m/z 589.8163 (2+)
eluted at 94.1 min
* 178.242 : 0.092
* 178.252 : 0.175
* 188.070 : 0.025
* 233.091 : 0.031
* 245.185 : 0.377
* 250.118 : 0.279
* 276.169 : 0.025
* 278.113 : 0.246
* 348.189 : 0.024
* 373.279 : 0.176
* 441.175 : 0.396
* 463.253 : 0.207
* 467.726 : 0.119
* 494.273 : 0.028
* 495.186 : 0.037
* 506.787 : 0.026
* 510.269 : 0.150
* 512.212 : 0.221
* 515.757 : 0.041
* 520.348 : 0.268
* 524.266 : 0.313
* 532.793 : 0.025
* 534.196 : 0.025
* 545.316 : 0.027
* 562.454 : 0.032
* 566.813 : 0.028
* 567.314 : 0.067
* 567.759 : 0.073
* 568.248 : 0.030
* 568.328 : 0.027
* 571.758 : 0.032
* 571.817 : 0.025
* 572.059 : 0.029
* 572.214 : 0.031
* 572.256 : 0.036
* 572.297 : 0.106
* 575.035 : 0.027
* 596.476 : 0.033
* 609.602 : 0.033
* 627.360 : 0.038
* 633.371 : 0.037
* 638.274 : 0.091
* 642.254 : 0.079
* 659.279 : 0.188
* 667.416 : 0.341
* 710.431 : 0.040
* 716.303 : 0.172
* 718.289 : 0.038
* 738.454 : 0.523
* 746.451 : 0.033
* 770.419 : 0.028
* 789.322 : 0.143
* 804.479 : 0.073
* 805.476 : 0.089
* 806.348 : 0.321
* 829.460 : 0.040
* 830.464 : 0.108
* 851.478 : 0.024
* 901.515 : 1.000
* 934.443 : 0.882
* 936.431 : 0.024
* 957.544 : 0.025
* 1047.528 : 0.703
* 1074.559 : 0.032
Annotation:
  245.185 y2 +LL
  373.279 y3 +K
  520.348 y4 +F
  667.416 y5 +F
  738.454 y6 +A
  901.515 y7 +Y
  532.793 y8(2+) +Y
  278.113 b2 +NY
  441.175 b3 +Y
  512.212 b4 +A
  659.279 b5 +F
  806.348 b6 +F
  934.443 b7 +K
  467.726 b7(2+)
  1047.528 b8 +L
  524.266 b8(2+)
  495.186 b4-17
  642.254 b5-17
  789.322 b6-17
  515.757 b8-17(2+)
  250.118 a2
  276.169 internal-FK
  494.273 internal-AFFK
Ranked matches:
- NYYAFFKLL	secure
Formula: C61H83N11O13 | Calculated mass: 1177.6172 Da | Precursor mass error: +0.7 ppm | From protein: Transmembrane protein 39B (TMEM39B, Q9GZU3)

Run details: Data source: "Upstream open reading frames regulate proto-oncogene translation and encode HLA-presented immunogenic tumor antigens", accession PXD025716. Sample: Homo sapiens. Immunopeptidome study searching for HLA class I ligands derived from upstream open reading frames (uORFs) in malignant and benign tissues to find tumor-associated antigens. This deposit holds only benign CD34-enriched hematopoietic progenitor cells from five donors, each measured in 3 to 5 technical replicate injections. Experimental condition: material: CD34-enriched hematopoietic progenitor cells from mobilized blood; clinical group: benign (no hematological malignancy); extract: HLA class I peptides (W6/32 immunoaffinity); method: nano-LC-MS/MS, Orbitrap Fusion Lumos, CID, positive. These peptides were analyzed without prior protease digestion. Fragmentation by CID.